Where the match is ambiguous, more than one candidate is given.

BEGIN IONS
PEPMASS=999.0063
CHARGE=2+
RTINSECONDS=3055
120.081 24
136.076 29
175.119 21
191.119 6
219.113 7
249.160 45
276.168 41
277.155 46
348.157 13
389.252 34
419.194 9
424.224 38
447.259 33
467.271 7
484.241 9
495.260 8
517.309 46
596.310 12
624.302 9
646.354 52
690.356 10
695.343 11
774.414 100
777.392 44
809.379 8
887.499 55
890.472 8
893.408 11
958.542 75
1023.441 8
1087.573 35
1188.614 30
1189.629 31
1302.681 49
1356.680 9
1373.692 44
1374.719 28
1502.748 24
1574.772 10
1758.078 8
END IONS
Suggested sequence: YLFAEANTEAIQEQITR, confident, 99%
PTMs: none
Theoretical neutral mass: 1995.9902 Da
Bonds covered: 15 of 16
From protein: CCR4-NOT transcription complex subunit 1 (CNOT1, A5YKK6)
Observed mass: 1995.998 Da
Fragment ions:
120.081  imm(F)
136.076  imm(Y)
175.119  y1
191.119  int(FA-CO)
219.113  int(FA)
249.160  a2
276.168  y2
277.155  b2
348.157  int(FAE)
389.252  y3
419.194  int(FAEA)
424.224  b3
495.260  b4
517.309  y4
596.310  a5
624.302  b5
646.354  y5
695.343  b6
774.414  y6
809.379  b7
887.499  y7
893.408  b8-NH3
958.542  y8
1087.573  y9
1188.614  y10
1302.681  y11
1356.680  y12-NH3
1373.692  y12
1502.748  y13

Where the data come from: The sample derives from Homo sapiens. The method of fragmentation was HCD.